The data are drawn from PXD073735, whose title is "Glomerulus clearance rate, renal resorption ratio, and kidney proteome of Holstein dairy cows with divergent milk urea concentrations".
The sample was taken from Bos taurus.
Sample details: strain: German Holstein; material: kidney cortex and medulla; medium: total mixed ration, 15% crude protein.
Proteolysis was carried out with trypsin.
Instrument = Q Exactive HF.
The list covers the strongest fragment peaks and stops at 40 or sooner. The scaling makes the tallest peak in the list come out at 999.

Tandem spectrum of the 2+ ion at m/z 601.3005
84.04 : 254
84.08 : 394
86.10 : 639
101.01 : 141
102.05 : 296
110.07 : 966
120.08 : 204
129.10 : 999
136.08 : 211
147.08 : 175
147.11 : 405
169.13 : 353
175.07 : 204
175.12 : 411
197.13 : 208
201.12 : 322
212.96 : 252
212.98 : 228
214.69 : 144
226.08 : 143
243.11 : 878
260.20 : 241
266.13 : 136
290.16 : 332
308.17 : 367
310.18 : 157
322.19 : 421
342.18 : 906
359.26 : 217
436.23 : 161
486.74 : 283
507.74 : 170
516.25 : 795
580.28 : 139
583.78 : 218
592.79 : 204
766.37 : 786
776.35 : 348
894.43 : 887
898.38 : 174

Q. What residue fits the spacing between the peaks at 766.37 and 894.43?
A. The peaks are 128.06 apart, matching glutamine (Q) with residue mass 128.06.

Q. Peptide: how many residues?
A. Length: 10 residues.

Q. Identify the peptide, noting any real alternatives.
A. GLHQSVEEFR [99%]

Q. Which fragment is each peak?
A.
immonium E-H2O: 84.04
immonium L/I: 86.10
immonium E: 102.05
immonium H: 110.07
immonium F: 120.08
y1: 175.12
internal HQ: 266.13
b3-H2O: 290.16
b3: 308.17
y2: 322.19
b4: 436.23
y8++: 516.25
parent-NH3++: 592.79
y6: 766.37
y7: 894.43

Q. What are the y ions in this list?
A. y1, y2, y6, y7 and y8.

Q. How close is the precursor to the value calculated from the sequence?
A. Computed m/z 601.3016, giving -1.9 ppm error.

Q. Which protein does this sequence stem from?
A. Plectin (PLEC, A0A3Q1MRS3), residues 698 to 707.